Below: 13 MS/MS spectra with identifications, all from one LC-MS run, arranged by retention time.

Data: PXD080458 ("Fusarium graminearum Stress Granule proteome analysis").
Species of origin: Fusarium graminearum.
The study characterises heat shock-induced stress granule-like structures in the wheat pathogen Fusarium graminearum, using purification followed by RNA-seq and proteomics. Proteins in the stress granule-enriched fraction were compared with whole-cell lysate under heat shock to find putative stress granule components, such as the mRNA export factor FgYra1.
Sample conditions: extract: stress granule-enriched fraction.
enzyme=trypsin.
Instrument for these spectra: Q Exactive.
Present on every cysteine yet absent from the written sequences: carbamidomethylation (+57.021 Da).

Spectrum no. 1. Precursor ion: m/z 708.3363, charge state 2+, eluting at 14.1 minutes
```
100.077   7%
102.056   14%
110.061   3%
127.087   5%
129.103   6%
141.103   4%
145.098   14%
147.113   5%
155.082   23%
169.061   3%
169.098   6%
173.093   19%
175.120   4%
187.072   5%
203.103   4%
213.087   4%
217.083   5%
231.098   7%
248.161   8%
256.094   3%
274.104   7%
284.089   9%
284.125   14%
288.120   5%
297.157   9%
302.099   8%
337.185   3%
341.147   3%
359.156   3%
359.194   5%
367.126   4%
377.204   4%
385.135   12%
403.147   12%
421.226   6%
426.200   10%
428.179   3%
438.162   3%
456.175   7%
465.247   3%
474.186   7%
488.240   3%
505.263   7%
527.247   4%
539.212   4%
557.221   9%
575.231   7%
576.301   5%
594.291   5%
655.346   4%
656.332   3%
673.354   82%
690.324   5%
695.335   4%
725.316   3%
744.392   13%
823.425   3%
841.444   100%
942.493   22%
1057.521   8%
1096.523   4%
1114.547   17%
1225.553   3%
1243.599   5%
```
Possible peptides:
#1 ATEGDTPAPAQETK (confidence 99%)
Error: +0.3 ppm
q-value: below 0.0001
Taxon: Gibberella zeae
Fragment ions:
102.06 → immonium E
129.10 → y1-H2O
141.10 → int(PA-CO)
145.10 → a2
147.11 → y1
155.08 → b2-H2O
169.06 → int(EG-H2O)
169.10 → int(PA)
173.09 → b2
187.07 → int(EG)
203.10 → int(TE-CO)
213.09 → int(TE-H2O)
217.08 → int(DT)
231.10 → int(TE)
248.16 → y2
256.09 → int(GDT-H2O)
274.10 → int(GDT)
284.09 → int(EGD-H2O)
284.13 → b3-H2O
288.12 → int(TEG)
297.16 → int(PAQ)
302.10 → int(EGD)
341.15 → b4-H2O
359.16 → b4
359.19 → y3-H2O
377.20 → y3
403.15 → int(TEGD)
421.23 → y8++
426.20 → int(PAQE)
456.18 → b5-H2O
465.25 → int(PAPAQ)
474.19 → b5
488.24 → y4-NH3
505.26 → y4
527.25 → int(PAQET)
557.22 → b6-H2O
575.23 → b6
576.30 → y5
594.29 → int(PAPAQE)
655.35 → y6-H2O
656.33 → y6-NH3
673.35 → y6
725.32 → b8-H2O
744.39 → y7
841.44 → y8
942.49 → y9
1057.52 → y10
1096.52 → y11-H2O
1114.55 → y11

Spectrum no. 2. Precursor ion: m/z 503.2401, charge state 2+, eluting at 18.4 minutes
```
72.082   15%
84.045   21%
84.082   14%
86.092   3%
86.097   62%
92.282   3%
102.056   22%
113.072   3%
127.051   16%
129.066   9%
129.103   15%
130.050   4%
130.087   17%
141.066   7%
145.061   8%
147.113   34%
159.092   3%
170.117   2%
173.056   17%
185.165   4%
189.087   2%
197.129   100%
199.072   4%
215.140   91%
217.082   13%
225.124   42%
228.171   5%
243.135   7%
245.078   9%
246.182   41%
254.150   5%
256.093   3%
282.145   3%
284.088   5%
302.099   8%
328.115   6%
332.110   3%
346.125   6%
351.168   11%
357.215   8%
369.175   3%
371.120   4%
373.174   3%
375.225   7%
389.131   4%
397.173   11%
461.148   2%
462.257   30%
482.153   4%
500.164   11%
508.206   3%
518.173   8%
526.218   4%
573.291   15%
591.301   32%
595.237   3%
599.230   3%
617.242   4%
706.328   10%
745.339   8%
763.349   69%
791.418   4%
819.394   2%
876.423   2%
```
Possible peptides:
#1 ELGDESEVK (confidence 99%)
Error: -0.6 ppm
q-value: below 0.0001
Taxon: Gibberella zeae
Fragment ions:
72.08 → immonium V
84.05 → immonium E-H2O
84.08 → immonium K-NH3
86.10 → immonium L/I
102.06 → a1
129.10 → y1-H2O
130.09 → y1-NH3
145.06 → int(GD-CO)
147.11 → y1
173.06 → int(GD)
189.09 → int(ES-CO)
199.07 → int(ES-H2O)
215.14 → a2
217.08 → int(ES)
225.12 → b2-H2O
228.17 → y2-H2O
243.14 → b2
245.08 → int(DE)
246.18 → y2
282.15 → b3-H2O
284.09 → int(GDE-H2O)
302.10 → int(GDE)
328.12 → int(ESE-H2O)
332.11 → int(DES)
346.13 → int(ESE)
357.22 → y3-H2O
373.17 → y7-H2O++
375.23 → y3
389.13 → int(GDES)
397.17 → b4-H2O
462.26 → y4
526.22 → b5-H2O
573.29 → y5-H2O
591.30 → y5
706.33 → y6
745.34 → y7-H2O
763.35 → y7

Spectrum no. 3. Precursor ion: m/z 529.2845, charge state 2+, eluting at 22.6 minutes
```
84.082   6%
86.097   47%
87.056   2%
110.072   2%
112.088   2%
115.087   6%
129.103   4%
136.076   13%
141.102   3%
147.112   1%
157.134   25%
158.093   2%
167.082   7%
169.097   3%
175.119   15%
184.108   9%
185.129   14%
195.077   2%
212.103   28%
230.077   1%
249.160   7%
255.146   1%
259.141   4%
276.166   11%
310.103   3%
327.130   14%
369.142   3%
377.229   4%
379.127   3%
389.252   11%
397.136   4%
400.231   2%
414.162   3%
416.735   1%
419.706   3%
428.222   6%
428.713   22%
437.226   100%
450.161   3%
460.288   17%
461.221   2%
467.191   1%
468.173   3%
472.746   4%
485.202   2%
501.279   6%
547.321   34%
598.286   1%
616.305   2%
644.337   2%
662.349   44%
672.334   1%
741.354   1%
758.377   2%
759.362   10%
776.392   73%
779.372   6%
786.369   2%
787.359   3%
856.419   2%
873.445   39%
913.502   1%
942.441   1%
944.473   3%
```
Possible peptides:
#1 LAPNDSAITR (confidence 99%)
Error: -1.8 ppm
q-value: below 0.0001
Taxon: Gibberella zeae
Fragment ions:
86.10 → immonium L/I
87.06 → immonium N
112.09 → immonium R-NH3
141.10 → int(AP-CO)
157.13 → a2
158.09 → y1-NH3
169.10 → int(AP)
175.12 → y1
184.11 → int(PN-CO)
185.13 → b2
212.10 → int(PN)
230.08 → int(ND)
259.14 → y2-NH3
276.17 → y2
327.13 → int(PND)
389.25 → y3
414.16 → int(PNDS)
428.22 → y8-H2O++
428.71 → y8-NH3++
437.23 → y8++
460.29 → y4
472.75 → y9++
485.20 → int(PNDSA)
547.32 → y5
598.29 → b6
644.34 → y6-H2O
662.35 → y6
758.38 → y7-H2O
759.36 → y7-NH3
776.39 → y7
856.42 → y8-NH3
873.45 → y8
944.47 → y9

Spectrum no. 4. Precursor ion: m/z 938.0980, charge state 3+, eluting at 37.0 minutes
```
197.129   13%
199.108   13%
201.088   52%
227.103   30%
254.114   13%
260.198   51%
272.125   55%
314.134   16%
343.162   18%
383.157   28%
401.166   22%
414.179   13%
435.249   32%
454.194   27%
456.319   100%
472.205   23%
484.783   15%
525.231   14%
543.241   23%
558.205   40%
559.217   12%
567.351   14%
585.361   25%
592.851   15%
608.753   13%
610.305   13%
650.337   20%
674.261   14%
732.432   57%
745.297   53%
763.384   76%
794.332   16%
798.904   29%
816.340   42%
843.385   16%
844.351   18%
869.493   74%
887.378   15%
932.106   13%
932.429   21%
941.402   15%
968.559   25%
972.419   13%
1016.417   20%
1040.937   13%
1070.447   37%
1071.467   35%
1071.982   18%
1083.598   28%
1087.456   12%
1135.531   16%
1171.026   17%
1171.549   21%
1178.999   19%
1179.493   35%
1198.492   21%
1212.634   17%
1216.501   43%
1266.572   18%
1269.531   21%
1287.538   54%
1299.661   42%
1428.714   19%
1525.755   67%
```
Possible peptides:
#1 EAAEAAKGDEEDAPESEDVHFEPVIK (confidence 99%)
Error: -0.0 ppm
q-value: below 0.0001
Taxon: Gibberella zeae
Fragment ions:
197.13 → int(PV)
199.11 → int(PE-CO)
201.09 → b2
227.10 → int(PE)
254.11 → b3-H2O
260.20 → y2
272.13 → b3
314.13 → int(PES)
343.16 → int(AAEA)
383.16 → b4-H2O
401.17 → b4
414.18 → int(HFE)
435.25 → y7++
454.19 → b5-H2O
456.32 → y4
472.21 → b5
484.78 → y8++
525.23 → b6-H2O
543.24 → b6
558.21 → int(PESED)
567.35 → y5-H2O
585.36 → y5
608.75 → b12++
650.34 → y11++
732.43 → y6
763.38 → y13++
798.90 → y14++
843.39 → b9
869.49 → y7
932.11 → prec-H2O+++
932.43 → prec-NH3+++
968.56 → y8
972.42 → b10
1040.94 → b20++
1083.60 → y9
1135.53 → y20++
1179.00 → b22++
1179.49 → b22++ M+1
1198.49 → b12-H2O
1212.63 → y10
1216.50 → b12
1269.53 → b13-H2O
1287.54 → b13
1299.66 → y11
1428.71 → y12
1525.76 → y13

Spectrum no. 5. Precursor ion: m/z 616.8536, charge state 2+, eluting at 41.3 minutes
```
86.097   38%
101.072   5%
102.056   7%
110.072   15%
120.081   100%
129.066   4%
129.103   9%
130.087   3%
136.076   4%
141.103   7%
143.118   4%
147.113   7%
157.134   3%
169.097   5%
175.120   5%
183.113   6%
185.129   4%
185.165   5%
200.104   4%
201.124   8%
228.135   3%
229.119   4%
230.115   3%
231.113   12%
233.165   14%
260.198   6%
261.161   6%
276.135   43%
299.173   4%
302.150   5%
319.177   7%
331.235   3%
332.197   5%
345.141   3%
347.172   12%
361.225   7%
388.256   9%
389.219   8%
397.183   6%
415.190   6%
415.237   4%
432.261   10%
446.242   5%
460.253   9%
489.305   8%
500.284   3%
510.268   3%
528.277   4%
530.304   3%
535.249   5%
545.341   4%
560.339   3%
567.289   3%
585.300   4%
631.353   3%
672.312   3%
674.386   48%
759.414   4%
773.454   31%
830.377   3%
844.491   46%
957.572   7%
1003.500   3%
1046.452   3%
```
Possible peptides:
#1 GAFIAVGGATGAIK (confidence 99%)
Error: +0.1 ppm
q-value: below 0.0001
Taxon: Gibberella zeae
Fragment ions:
86.10 → immonium L/I
101.07 → a2
120.08 → immonium F
129.07 → b2
129.10 → y1-H2O
130.09 → y1-NH3
147.11 → y1
157.13 → int(IA-CO)
185.13 → int(IA)
228.14 → int(AVG)
230.12 → int(GAT)
233.17 → int(FI-CO)
260.20 → y2
261.16 → int(FI)
276.14 → b3
331.24 → y3
332.20 → int(AFI)
361.23 → a4
388.26 → y4
389.22 → b4
432.26 → a5
460.25 → b5
489.31 → y5
560.34 → y6
674.39 → y8
773.45 → y9
844.49 → y10
957.57 → y11

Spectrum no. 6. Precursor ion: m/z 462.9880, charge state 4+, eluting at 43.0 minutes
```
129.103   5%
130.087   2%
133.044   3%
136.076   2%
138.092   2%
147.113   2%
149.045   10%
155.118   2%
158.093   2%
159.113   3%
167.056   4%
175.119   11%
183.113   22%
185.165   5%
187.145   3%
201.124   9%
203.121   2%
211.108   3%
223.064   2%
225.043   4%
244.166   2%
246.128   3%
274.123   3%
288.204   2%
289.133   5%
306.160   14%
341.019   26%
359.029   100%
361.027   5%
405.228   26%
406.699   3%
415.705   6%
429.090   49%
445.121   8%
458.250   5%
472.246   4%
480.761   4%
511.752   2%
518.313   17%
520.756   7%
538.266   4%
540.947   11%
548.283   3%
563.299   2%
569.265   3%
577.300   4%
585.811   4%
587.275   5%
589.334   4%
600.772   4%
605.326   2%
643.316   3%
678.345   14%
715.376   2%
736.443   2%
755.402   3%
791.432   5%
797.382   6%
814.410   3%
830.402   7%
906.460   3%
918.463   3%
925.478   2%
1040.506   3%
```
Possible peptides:
#1 EVSDRLDKDLCIVMR (confidence 99%)
Error: -0.2 ppm
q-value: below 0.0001
Taxon: Gibberella zeae
Fragment ions:
133.04 → immonium C(cam)
158.09 → y1-NH3
175.12 → y1
201.12 → a2
203.12 → y3++
211.11 → b2-H2O
289.13 → y2-NH3
306.16 → y2
405.23 → y3
472.25 → b8++
518.31 → y4
520.76 → b9-H2O++
540.95 → y13+++
569.27 → b5-H2O
577.30 → b10-H2O++
587.28 → b5
678.35 → y5
791.43 → y6
797.38 → b7-H2O
906.46 → y7
925.48 → b8-H2O
1040.51 → b9-H2O

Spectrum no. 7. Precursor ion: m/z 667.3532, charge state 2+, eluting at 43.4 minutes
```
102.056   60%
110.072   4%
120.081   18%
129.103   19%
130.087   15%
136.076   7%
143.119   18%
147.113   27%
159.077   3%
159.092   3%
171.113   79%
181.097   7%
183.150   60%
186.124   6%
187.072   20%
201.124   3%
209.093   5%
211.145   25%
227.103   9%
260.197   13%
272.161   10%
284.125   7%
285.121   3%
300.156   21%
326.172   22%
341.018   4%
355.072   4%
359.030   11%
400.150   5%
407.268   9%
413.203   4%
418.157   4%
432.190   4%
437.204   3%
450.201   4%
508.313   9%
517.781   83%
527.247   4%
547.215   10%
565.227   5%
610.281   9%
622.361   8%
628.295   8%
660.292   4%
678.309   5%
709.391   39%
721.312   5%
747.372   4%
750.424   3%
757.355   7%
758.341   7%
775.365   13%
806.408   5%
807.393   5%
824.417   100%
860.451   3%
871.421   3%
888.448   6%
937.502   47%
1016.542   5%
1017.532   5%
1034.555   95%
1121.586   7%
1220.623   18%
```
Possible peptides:
#1 LGEPLDSNTFIK (confidence 99%)
Error: -0.5 ppm
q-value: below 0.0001
Taxon: Gibberella zeae
Fragment ions:
102.06 → immonium E
120.08 → immonium F
129.10 → y1-H2O
130.09 → y1-NH3
143.12 → a2
147.11 → y1
159.08 → int(GE-CO)
171.11 → b2
183.15 → int(PL-CO)
187.07 → int(GE)
209.09 → int(EP-H2O)
211.15 → int(PL)
227.10 → int(EP)
260.20 → y2
272.16 → a3
284.13 → int(GEP)
300.16 → b3
326.17 → int(PLD)
407.27 → y3
413.20 → int(PLDS)
418.16 → int(DSNT)
450.20 → int(SNTF)
508.31 → y4
517.78 → y9++
527.25 → int(PLDSN)
622.36 → y5
628.30 → int(PLDSNT)
709.39 → y6
806.41 → y7-H2O
807.39 → y7-NH3
824.42 → y7
937.50 → y8
1016.54 → y9-H2O
1017.53 → y9-NH3
1034.56 → y9
1220.62 → y11

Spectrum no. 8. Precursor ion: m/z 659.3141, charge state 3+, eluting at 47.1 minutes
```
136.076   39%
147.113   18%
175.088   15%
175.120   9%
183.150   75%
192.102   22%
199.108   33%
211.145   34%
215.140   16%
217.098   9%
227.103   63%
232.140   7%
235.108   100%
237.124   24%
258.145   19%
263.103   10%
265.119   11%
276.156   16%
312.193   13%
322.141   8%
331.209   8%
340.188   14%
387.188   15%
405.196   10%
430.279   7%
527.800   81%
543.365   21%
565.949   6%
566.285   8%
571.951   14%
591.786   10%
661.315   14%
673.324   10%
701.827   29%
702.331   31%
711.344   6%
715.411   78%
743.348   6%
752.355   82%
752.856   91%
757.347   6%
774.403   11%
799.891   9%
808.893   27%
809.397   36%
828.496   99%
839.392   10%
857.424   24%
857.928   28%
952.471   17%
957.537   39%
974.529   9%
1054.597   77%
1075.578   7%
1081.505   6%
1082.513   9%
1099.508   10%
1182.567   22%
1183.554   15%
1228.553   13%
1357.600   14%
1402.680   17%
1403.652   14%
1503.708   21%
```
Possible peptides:
#1 DFPLTGYTEIRYDEEK (confidence 99%)
Error: -0.3 ppm
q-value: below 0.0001
Taxon: Gibberella zeae
Fragment ions:
136.08 → immonium Y
147.11 → y1
235.11 → a2
258.15 → y2-H2O
263.10 → b2
276.16 → y2
312.19 → int(PLT)
322.14 → int(TGY)
387.19 → y3-H2O
405.20 → y3
571.95 → y14+++
591.79 → y9++
673.32 → y10++
701.83 → y11++
702.33 → y11++ M+1
743.35 → y12-H2O++
752.36 → y12++
752.86 → y12++ M+1
799.89 → y13-H2O++
808.89 → y13++
809.40 → y13++ M+1
839.39 → y6
857.42 → y14++
857.93 → y14++ M+1
952.47 → y7
1081.51 → y8
1182.57 → y9
1503.71 → y12
Probably mixed in: YTPEIGDLVVGR (2+), giving y1 175.12, y2 232.14, b2 265.12, y3 331.21, y4 430.28, y5 543.37, y7 715.41, y8 828.50, y9 957.54, y10 1054.60

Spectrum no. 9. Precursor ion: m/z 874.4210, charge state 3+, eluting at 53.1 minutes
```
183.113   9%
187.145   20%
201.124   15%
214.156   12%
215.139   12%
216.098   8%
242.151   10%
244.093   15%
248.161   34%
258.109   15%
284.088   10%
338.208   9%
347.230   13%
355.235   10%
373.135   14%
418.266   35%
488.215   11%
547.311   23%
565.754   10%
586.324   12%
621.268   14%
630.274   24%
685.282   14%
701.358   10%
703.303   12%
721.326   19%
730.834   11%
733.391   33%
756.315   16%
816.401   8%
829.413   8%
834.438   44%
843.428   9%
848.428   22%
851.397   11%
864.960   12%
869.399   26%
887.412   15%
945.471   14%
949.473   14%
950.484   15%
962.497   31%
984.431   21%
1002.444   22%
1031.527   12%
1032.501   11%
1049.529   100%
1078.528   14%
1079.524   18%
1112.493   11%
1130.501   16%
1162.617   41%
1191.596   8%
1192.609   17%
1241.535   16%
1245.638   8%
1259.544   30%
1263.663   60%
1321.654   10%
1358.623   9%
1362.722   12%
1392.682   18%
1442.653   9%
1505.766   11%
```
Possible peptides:
#1 EGDDGKTALDQEVTLSQTWEAVTK (confidence 99%)
Error: -3.5 ppm
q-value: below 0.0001
Taxon: Gibberella zeae
Fragment ions:
187.15 → int(TL-CO)
201.12 → y4-NH3++
215.14 → int(TL)
216.10 → int(SQ)
244.09 → int(DQ)
248.16 → y2
258.11 → int(QE)
284.09 → b3-H2O
347.23 → y3
373.14 → int(DQE)
418.27 → y4
488.22 → int(TWEA)
547.31 → y5
565.75 → b11++
621.27 → b12-H2O++
630.27 → b12++
685.28 → b7-H2O
721.33 → b14-H2O++
733.39 → y6
756.32 → b8-H2O
834.44 → y7
869.40 → b9-H2O
887.41 → b9
945.47 → y8-NH3
962.50 → y8
984.43 → b10-H2O
1002.44 → b10
1031.53 → y9-H2O
1032.50 → y9-NH3
1049.53 → y9
1112.49 → b11-H2O
1130.50 → b11
1162.62 → y10
1241.54 → b12-H2O
1259.54 → b12
1263.66 → y11
1358.62 → b13
1362.72 → y12
Probably mixed in: QLLAELETPSDFVQR (2+), giving b2 242.15, b3 355.24, y7 848.43, y8 949.47, y9 1078.53

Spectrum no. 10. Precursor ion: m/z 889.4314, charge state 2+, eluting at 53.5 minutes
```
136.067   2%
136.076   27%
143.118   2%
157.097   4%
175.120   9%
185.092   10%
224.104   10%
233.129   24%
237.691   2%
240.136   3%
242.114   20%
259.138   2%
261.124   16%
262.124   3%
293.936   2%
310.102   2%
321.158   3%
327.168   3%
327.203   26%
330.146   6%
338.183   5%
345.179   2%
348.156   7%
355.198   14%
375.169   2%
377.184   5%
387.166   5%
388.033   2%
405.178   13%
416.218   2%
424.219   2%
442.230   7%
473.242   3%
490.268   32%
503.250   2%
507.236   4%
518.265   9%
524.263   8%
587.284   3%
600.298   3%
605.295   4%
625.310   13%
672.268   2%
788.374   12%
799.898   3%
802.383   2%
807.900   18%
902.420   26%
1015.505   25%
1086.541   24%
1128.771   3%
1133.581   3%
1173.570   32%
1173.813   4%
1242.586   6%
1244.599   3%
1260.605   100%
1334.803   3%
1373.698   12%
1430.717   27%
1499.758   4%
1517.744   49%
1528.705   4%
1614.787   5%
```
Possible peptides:
#1 YPSGISSALNYTWYR (confidence 99%)
Error: +0.6 ppm
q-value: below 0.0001
Taxon: Gibberella zeae
Fragment ions:
136.08 → immonium Y
157.10 → int(PS-CO)
175.12 → y1
185.09 → int(PS)
224.10 → int(PSG-H2O)
233.13 → a2
242.11 → int(PSG)
261.12 → b2
321.16 → y2-NH3
330.15 → b3-H2O
338.18 → y2
345.18 → int(SGIS)
348.16 → b3
355.20 → int(PSGI)
377.18 → a4
387.17 → b4-H2O
405.18 → b4
442.23 → int(PSGIS)
490.27 → a5
507.24 → y3-NH3
518.27 → b5
524.26 → y3
587.28 → y9++
605.30 → b6
625.31 → y4
788.37 → y5
807.90 → y14++
902.42 → y6
1015.51 → y7
1086.54 → y8
1173.57 → y9
1242.59 → y10-H2O
1260.61 → y10
1373.70 → y11
1430.72 → y12
1517.74 → y13
1614.79 → y14

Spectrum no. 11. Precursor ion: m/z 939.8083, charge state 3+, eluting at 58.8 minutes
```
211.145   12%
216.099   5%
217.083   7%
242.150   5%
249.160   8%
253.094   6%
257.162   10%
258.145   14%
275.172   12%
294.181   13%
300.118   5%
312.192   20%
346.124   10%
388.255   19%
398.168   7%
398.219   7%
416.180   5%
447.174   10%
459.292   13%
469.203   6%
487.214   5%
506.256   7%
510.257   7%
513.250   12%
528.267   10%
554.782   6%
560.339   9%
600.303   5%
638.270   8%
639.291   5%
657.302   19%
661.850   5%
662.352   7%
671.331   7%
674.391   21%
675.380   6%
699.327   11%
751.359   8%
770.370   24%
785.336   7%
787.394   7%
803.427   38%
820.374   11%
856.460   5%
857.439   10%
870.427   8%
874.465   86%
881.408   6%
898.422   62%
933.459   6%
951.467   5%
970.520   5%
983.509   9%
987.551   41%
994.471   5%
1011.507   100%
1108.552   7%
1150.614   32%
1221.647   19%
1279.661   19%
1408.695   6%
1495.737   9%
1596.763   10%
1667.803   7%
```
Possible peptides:
#1 IFHDWAQLPITSEEYIAENTALQK (confidence 99%)
Error: +0.3 ppm
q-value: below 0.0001
Taxon: Gibberella zeae
Fragment ions:
211.15 → int(LP)
216.10 → int(NT)
217.08 → int(SE)
242.15 → int(QL)
253.09 → int(HD)
257.16 → y2-H2O
258.15 → y2-NH3
275.17 → y2
294.18 → int(PIT-H2O)
312.19 → int(PIT)
346.12 → int(SEE)
388.26 → y3
398.22 → b3
416.18 → int(AENT)
447.17 → int(TSEE)
459.29 → y4
506.26 → b8++
513.25 → b4
528.27 → int(PITSE)
554.78 → b9++
560.34 → y5
661.85 → b11++
662.35 → b11++ M+1
671.33 → a5
674.39 → y6
699.33 → b5
770.37 → b6
803.43 → y7
856.46 → y8-H2O
857.44 → y8-NH3
870.43 → a7
874.47 → y8
881.41 → b7-NH3
898.42 → b7
970.52 → y9-NH3
983.51 → a8
987.55 → y9
994.47 → b8-NH3
1011.51 → b8
1108.55 → b9
1150.61 → y10
1221.65 → b10
1279.66 → y11
1408.70 → y12
1495.74 → y13
1596.76 → y14
1667.80 → b14

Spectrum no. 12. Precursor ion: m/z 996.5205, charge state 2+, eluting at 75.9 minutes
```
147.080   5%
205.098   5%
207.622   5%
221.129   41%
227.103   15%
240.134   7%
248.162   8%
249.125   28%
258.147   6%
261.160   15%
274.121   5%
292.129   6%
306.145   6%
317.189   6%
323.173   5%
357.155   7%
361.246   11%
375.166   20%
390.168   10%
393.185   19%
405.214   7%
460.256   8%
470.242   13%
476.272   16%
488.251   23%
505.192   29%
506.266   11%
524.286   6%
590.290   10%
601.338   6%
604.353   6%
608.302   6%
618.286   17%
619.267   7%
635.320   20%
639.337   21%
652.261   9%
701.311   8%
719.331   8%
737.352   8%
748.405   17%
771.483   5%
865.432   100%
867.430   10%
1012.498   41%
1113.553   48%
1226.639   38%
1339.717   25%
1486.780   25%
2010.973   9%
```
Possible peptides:
#1 TFGSLFLLTFPEYDLTK (confidence 99%)
Error: -1.4 ppm
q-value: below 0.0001
Taxon: Gibberella zeae
Fragment ions:
205.10 → int(FG)
221.13 → a2
227.10 → int(PE)
240.13 → int(GSL-H2O)
248.16 → y2
249.13 → b2
258.15 → int(GSL)
261.16 → int(LF)
274.12 → int(FGS-H2O)
292.13 → int(FGS)
306.15 → b3
361.25 → y3
375.17 → b4-H2O
390.17 → int(PEY)
405.21 → int(FGSL)
476.27 → y4
488.25 → b5-H2O
505.19 → int(PEYD)
506.27 → b5
635.32 → b6-H2O
639.34 → y5
719.33 → int(PEYDLT)
748.41 → b7-H2O
865.43 → y7
1012.50 → y8
1113.55 → y9
1226.64 → y10
1339.72 → y11
1486.78 → y12

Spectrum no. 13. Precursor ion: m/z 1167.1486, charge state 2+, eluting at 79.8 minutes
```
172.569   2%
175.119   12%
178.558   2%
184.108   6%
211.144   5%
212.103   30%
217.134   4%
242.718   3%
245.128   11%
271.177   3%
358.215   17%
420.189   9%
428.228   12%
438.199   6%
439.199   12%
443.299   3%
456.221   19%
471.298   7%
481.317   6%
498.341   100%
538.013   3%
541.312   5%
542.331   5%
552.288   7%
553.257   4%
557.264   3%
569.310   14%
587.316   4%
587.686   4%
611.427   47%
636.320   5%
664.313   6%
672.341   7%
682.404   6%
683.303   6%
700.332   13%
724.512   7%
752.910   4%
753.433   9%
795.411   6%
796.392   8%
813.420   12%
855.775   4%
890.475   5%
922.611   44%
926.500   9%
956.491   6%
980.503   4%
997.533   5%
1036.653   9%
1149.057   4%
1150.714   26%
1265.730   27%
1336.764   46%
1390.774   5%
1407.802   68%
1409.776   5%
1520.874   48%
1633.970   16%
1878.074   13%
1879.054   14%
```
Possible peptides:
#1 [Acetyl]-TTPNPFLLAADNNPTLLPLLR (confidence 99%)
Error: +1.5 ppm
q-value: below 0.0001
Fragment ions:
175.12 → y1
184.11 → int(PN-CO)
211.14 → int(LP)
212.10 → int(PN)
217.13 → int(PF-CO)
245.13 → int(PF)
271.18 → y2-NH3
358.22 → int(PFL)
438.20 → b4-H2O
471.30 → int(PFLL)
481.32 → y4-NH3
498.34 → y4
542.33 → int(PFLLA)
553.26 → b5
569.31 → int(PNPFL)
611.43 → y5
672.34 → a6
683.30 → b6-NH3
700.33 → b6
724.51 → y6
795.41 → b7-H2O
796.39 → b7-NH3
813.42 → b7
922.61 → y8
926.50 → b8
980.50 → b9-NH3
997.53 → b9
1036.65 → y9
1265.73 → y11
1336.76 → y12
1390.77 → y13-NH3
1407.80 → y13
1520.87 → y14
1633.97 → y15
1878.07 → y17